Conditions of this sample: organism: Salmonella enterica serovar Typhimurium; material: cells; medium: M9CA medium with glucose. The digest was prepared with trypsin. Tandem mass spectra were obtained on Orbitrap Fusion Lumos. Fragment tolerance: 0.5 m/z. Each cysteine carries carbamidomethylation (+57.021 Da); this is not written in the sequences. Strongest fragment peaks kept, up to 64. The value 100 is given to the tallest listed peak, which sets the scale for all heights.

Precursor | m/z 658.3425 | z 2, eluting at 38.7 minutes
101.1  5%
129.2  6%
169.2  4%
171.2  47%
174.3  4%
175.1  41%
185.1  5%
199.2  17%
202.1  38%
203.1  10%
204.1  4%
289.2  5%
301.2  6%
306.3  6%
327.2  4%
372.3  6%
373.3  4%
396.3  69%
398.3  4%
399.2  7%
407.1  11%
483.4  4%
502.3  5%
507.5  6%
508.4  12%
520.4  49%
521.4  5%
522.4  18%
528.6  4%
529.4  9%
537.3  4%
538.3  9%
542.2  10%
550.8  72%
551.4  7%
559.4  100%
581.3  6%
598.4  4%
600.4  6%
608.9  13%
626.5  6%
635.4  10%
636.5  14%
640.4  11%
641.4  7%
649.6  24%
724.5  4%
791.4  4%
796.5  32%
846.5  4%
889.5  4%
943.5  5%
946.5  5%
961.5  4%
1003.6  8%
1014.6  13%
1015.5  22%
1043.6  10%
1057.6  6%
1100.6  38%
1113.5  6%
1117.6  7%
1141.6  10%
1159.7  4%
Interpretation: VVPNDRDITMR 99%
Modified residues: none
Elemental formula: C54H94N18O18S
Theoretical neutral mass: 1314.6714 Da
Error: -0.7 ppm
Share of listed intensity explained: 57%
Cleavages seen: 8 of 10
Measured neutral mass: 1314.670 Da
Order taken from the database: P3-D5
Peak identities: [(175.1, "y1+"), (306.3, "y2+"), (407.1, "y3+"), (520.4, "y4+"), (635.4, "y5+"), (791.4, "y6+"), (396.3, "y6++"), (1117.6, "y9+"), (559.4, "y9++"), (608.9, "y10++"), (199.2, "b2+"), (796.5, "b7+"), (1141.6, "b10+"), (289.2, "y2-NH3+"), (502.3, "y4-H2O+"), (889.5, "y7-NH3+"), (1003.6, "y8-NH3+"), (1100.6, "y9-NH3+"), (508.4, "b5-NH3+"), (171.2, "a2+"), (649.6, "precursor-H2O++"), (521.4, "y4+ 13C")]